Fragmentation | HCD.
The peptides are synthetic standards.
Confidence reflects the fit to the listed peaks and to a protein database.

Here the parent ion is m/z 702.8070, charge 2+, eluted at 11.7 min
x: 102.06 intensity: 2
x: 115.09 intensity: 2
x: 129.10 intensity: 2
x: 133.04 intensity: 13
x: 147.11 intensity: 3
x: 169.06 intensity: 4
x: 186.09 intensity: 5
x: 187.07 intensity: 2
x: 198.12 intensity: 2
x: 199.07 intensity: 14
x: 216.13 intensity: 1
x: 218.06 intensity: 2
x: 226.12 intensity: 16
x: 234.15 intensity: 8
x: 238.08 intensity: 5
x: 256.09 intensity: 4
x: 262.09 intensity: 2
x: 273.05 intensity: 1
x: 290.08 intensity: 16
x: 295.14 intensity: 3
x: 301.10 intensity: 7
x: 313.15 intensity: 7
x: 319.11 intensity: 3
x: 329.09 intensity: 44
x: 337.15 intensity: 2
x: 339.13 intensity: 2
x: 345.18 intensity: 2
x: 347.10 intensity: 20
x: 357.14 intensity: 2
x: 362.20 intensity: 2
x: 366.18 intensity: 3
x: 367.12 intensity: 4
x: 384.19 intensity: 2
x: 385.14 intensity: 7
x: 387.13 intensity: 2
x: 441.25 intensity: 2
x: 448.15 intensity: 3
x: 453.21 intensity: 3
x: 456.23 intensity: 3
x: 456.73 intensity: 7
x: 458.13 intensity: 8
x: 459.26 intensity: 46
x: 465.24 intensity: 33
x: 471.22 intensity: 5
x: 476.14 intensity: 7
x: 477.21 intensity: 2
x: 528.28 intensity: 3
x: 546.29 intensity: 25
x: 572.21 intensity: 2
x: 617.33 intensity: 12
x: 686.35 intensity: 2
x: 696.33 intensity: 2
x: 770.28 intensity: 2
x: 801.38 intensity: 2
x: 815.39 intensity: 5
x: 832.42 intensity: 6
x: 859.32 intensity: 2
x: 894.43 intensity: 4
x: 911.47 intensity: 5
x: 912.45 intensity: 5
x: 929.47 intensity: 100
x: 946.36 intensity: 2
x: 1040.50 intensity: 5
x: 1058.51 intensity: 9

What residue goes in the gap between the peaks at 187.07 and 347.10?
The two peaks differ by 160.03; this matches cysteine (C) with carbamidomethylation, residue mass 160.03.

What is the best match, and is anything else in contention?
EGC(+57.02)EPQSASPQSK (99%)

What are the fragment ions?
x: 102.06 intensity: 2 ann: a1
x: 115.09 intensity: 2 ann: none
x: 129.10 intensity: 2 ann: y1-18
x: 133.04 intensity: 13 ann: imm. C(cam)
x: 147.11 intensity: 3 ann: y1
x: 169.06 intensity: 4 ann: b2-18
x: 186.09 intensity: 5 ann: none
x: 187.07 intensity: 2 ann: b2
x: 198.12 intensity: 2 ann: internal PQ-28
x: 199.07 intensity: 14 ann: none
x: 216.13 intensity: 1 ann: y2-18
x: 218.06 intensity: 2 ann: internal GC(+57.02)
x: 226.12 intensity: 16 ann: internal PQ
x: 234.15 intensity: 8 ann: y2
x: 238.08 intensity: 5 ann: none
x: 256.09 intensity: 4 ann: none
x: 262.09 intensity: 2 ann: internal C(+57.02)E-28
x: 273.05 intensity: 1 ann: none
x: 290.08 intensity: 16 ann: internal C(+57.02)E
x: 295.14 intensity: 3 ann: internal PQS-18
x: 301.10 intensity: 7 ann: none
x: 313.15 intensity: 7 ann: internal PQS
x: 319.11 intensity: 3 ann: a3
x: 329.09 intensity: 44 ann: b3-18
x: 337.15 intensity: 2 ann: none
x: 339.13 intensity: 2 ann: none
x: 345.18 intensity: 2 ann: y3-17
x: 347.10 intensity: 20 ann: b3
x: 357.14 intensity: 2 ann: none
x: 362.20 intensity: 2 ann: y3
x: 366.18 intensity: 3 ann: none
x: 367.12 intensity: 4 ann: none
x: 384.19 intensity: 2 ann: internal PQSA
x: 385.14 intensity: 7 ann: none
x: 387.13 intensity: 2 ann: internal C(+57.02)EP
x: 441.25 intensity: 2 ann: y4-18
x: 448.15 intensity: 3 ann: a4
x: 453.21 intensity: 3 ann: none
x: 456.23 intensity: 3 ann: y9-18^2
x: 456.73 intensity: 7 ann: y9-17^2
x: 458.13 intensity: 8 ann: b4-18
x: 459.26 intensity: 46 ann: y4
x: 465.24 intensity: 33 ann: y9^2
x: 471.22 intensity: 5 ann: internal PQSAS
x: 476.14 intensity: 7 ann: b4
x: 477.21 intensity: 2 ann: none
x: 528.28 intensity: 3 ann: y5-18
x: 546.29 intensity: 25 ann: y5
x: 572.21 intensity: 2 ann: none
x: 617.33 intensity: 12 ann: y6
x: 686.35 intensity: 2 ann: y7-18
x: 696.33 intensity: 2 ann: none
x: 770.28 intensity: 2 ann: b7-18
x: 801.38 intensity: 2 ann: none
x: 815.39 intensity: 5 ann: y8-17
x: 832.42 intensity: 6 ann: y8
x: 859.32 intensity: 2 ann: b8
x: 894.43 intensity: 4 ann: none
x: 911.47 intensity: 5 ann: none
x: 912.45 intensity: 5 ann: y9-17
x: 929.47 intensity: 100 ann: y9
x: 946.36 intensity: 2 ann: b9
x: 1040.50 intensity: 5 ann: y10-18
x: 1058.51 intensity: 9 ann: y10

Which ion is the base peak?
m/z 929.47 is due to y9, that is, the last 9 residues (PQSASPQSK), charge 1+.